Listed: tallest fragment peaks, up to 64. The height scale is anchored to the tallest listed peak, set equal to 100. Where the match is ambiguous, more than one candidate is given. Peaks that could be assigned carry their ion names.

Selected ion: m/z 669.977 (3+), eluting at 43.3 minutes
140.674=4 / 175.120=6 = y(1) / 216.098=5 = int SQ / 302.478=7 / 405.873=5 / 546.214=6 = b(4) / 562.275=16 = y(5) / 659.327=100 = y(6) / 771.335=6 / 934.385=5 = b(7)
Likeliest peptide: MYHNPQYSSQIPGGWSR - highly likely, 90%
Modifications: none; Chemical formula: C89H126N26O26S; Calculated mass: 2006.9057 Da; Intensity explained: 86%; Backbone bonds with an ion: 5 of 16; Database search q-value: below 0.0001; Order taken from the database: M1-N4, P5-Y7, S8-I11, G13-S16

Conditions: The analysed material came from Microbacterium sp. Sample conditions: strain: HG3. The enzyme used for digestion was trypsin. Measured on Q Exactive HF.